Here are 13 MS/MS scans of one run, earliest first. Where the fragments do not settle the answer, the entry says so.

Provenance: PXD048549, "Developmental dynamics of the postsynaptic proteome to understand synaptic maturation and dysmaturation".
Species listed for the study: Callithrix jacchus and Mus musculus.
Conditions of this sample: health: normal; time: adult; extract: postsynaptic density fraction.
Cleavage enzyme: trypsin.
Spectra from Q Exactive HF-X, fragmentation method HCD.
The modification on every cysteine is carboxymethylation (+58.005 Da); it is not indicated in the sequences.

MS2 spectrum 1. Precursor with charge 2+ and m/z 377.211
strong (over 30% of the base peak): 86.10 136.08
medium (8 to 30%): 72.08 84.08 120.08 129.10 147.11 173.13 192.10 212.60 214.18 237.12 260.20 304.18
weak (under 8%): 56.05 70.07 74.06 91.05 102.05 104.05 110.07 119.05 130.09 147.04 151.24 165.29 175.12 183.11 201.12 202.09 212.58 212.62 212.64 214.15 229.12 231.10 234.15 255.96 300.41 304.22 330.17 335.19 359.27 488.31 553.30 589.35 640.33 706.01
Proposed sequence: VTFATSK (45%); alternatively none of these (55%)
Peaks accounted for: 72.08 is Imm-V, 74.06 is Imm-T, 84.08 is Imm-K-NH3, 120.08 is Imm-F, 129.10 is y(1)-H2O, 130.09 is y(1)-NH3, 147.11 is y(1), 173.13 is a(2), 183.11 is b(2)-H2O, 201.12 is b(2), 234.15 is y(2), 335.19 is y(3), 553.30 is y(5)

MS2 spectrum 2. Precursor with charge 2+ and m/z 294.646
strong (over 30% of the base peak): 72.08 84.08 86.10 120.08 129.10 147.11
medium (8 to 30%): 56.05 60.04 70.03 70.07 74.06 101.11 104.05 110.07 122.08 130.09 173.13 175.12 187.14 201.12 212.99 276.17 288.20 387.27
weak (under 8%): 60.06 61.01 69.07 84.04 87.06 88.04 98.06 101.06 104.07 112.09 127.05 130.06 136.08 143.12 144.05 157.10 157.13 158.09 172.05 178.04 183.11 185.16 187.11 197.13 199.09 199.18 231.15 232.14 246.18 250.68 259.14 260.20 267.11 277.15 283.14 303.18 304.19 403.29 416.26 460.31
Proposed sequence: no peptide assigned

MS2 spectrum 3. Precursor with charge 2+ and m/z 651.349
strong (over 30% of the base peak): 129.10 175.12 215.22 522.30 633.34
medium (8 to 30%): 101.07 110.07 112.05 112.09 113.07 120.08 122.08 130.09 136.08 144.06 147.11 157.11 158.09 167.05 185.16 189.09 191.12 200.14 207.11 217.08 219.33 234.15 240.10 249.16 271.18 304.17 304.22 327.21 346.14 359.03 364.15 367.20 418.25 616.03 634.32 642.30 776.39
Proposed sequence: no reliable match

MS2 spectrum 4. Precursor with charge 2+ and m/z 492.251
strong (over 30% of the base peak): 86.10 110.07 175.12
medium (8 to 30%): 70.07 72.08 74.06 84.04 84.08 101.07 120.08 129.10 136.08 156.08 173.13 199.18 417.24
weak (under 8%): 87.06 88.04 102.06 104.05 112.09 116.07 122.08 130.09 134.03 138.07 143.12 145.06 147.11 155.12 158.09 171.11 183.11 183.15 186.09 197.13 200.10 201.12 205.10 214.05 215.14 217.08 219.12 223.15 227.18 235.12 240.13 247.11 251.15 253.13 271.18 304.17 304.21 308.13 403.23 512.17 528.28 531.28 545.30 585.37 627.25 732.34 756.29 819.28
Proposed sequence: no confident match

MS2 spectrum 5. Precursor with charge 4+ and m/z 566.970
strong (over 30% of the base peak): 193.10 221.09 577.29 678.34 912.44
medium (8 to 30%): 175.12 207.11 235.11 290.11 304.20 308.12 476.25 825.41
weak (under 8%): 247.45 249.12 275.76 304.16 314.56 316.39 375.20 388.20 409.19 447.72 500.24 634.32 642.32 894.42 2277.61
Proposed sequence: unassigned
Some peaks fit a peptide that may have been co-isolated: GYSFTTTAER (2+), giving 175.12 is y(1), 221.09 is b(2), 304.16 is y(2), 308.12 is b(3), 375.20 is y(3), 476.25 is y(4), 577.29 is y(5), 678.34 is y(6), 825.41 is y(7), 912.44 is y(8)

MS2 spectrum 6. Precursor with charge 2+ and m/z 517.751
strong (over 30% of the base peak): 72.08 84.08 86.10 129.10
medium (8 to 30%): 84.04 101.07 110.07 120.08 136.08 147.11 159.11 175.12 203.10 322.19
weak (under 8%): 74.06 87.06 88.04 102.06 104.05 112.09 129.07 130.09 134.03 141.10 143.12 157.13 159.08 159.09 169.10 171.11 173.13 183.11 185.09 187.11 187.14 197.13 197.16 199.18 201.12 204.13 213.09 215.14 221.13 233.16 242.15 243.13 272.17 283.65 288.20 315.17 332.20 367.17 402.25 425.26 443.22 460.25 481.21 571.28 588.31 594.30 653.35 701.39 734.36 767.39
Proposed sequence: unassigned

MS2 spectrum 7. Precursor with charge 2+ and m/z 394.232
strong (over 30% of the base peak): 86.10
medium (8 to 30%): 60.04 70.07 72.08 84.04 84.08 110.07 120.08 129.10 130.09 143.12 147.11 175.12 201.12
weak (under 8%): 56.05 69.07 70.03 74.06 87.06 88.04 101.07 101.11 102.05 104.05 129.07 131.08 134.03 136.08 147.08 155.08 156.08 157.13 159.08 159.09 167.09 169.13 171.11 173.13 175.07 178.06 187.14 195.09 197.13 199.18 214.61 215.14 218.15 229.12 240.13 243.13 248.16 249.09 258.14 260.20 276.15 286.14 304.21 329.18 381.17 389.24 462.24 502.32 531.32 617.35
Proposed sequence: GLDLLEK (50%); alternatively GIDILEK (15%); alternatively none of these (35%)
Peaks accounted for (first sequence): 84.04 is Imm-E-H2O, 84.08 is Imm-K-NH3, 86.10 is Imm-L/I, 88.04 is Imm-D, 101.11 is Imm-K, 102.05 is Imm-E, 129.10 is y(1)-H2O, 130.09 is y(1)-NH3, 143.12 is a(2), 147.11 is y(1), 171.11 is b(2), 258.14 is a(3), 276.15 is y(2), 286.14 is b(3), 389.24 is y(3), 502.32 is y(4), 617.35 is y(5)

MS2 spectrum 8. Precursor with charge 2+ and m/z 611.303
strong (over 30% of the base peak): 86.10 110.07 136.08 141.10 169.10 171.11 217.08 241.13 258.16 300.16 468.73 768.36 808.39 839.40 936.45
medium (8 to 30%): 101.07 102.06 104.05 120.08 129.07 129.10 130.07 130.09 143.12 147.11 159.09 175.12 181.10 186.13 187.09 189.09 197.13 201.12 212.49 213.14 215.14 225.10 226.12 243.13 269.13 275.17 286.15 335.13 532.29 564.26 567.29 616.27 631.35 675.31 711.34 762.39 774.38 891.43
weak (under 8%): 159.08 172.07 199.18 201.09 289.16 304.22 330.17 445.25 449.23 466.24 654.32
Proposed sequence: WVPAGGSTGFSR (99%)
Residues the ladder does not order: W1-V2, G9-S11
Peaks accounted for: 120.08 is Imm-F, 159.09 is Imm-W, 175.12 is y(1), 226.12 is internal-PAG, 258.16 is a(2), 286.15 is b(2), 466.24 is y(4), 468.73 is y(10)²⁺, 567.29 is y(5), 654.32 is y(6), 711.34 is y(7), 768.36 is y(8), 839.40 is y(9), 936.45 is y(10)

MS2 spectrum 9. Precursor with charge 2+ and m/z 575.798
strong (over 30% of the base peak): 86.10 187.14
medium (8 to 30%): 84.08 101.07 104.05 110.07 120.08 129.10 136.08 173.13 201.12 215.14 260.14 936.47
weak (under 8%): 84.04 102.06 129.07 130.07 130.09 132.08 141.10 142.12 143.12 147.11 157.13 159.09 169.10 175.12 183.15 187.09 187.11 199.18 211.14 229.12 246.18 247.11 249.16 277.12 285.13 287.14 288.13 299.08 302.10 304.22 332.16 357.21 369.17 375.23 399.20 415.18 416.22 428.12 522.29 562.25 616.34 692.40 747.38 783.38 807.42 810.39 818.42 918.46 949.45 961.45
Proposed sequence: unidentified
Some peaks fit a peptide that may have been co-isolated: SLMAMSLPGSR (2+), giving 175.12 is y(1), 201.12 is b(2), 332.16 is b(3), 416.22 is y(4), 616.34 is y(6), 747.38 is y(7), 818.42 is y(8), 949.45 is y(9)

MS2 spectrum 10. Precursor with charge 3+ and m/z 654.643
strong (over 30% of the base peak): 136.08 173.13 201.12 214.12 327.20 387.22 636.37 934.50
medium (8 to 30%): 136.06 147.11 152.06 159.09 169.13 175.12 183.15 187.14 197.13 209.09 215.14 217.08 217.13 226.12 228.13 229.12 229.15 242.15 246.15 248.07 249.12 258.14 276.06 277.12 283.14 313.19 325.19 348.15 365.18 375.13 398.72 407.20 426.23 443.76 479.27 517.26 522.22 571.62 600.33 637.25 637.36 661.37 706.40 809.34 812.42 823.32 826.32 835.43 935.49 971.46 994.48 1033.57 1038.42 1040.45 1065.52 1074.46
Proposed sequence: unidentified

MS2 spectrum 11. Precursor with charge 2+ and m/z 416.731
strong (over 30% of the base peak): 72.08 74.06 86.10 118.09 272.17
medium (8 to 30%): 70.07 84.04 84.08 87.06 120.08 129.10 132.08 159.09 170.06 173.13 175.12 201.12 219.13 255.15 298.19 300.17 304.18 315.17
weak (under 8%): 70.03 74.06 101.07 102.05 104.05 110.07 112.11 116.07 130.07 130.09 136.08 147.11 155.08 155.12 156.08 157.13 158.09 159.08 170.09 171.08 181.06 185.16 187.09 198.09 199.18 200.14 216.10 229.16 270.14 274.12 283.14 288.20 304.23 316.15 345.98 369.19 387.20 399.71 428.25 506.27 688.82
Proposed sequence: no peptide assigned

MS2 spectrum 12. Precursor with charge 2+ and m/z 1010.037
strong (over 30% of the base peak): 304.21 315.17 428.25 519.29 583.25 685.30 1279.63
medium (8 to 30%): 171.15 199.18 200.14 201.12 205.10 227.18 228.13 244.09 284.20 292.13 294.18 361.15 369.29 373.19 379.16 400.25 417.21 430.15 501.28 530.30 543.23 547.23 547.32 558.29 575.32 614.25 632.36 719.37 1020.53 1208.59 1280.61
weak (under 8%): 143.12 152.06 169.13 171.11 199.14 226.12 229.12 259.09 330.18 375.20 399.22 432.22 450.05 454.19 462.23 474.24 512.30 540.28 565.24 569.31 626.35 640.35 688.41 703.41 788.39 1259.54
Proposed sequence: no confident match

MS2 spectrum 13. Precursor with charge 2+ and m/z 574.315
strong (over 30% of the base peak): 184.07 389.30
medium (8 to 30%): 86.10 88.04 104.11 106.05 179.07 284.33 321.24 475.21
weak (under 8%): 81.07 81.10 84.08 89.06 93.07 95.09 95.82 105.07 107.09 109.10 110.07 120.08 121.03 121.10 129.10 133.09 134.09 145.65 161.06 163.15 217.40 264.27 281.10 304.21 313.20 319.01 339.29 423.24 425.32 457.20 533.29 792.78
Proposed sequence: no peptide assigned